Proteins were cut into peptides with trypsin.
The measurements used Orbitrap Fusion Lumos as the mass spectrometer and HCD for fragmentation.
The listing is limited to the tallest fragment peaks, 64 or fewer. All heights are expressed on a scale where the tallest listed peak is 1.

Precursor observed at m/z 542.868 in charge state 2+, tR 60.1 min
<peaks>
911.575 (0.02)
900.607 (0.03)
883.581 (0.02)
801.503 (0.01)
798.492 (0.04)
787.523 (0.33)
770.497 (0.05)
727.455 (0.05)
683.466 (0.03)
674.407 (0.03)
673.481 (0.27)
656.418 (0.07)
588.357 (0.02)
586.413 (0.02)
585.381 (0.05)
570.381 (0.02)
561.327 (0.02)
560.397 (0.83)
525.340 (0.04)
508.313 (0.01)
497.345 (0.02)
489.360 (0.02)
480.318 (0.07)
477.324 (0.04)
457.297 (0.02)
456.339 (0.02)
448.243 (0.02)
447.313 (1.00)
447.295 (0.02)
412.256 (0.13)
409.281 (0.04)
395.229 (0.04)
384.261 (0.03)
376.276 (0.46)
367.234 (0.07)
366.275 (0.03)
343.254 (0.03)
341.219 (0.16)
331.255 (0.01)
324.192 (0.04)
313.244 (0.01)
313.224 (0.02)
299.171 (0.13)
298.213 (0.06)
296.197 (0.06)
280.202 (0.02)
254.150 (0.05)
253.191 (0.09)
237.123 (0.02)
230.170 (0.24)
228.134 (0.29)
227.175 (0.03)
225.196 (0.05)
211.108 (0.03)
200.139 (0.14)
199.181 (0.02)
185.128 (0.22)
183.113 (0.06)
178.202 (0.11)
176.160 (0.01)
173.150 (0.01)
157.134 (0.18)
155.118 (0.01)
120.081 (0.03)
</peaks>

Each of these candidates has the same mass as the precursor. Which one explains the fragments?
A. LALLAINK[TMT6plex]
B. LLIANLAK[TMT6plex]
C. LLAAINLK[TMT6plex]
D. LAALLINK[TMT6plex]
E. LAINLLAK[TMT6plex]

Option E. Matched b and y ions per candidate: 5 for A, 5 for B, 5 for C, 3 for D and 10 for E.

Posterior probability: 0.99
Labelled peaks: [(447.313, "y2"), (560.397, "y3"), (376.276, "y1"), (787.523, "y5"), (228.134, "int(IN)"), (673.481, "y4"), (230.170, "whole tag"), (185.128, "b2"), (157.134, "a2"), (341.219, "int(INL)"), (200.139, "int(IN-CO)"), (299.171, "int(AIN)"), (412.256, "b4"), (298.213, "b3"), (770.497, "y5-NH3"), (395.229, "b4-NH3"), (525.340, "b5"), (384.261, "a4"), (900.607, "y6"), (227.175, "int(LL)"), (199.181, "int(LL-CO)"), (883.581, "y6-NH3"), (280.202, "b3-H2O"), (497.345, "a5"), (508.313, "b5-NH3")]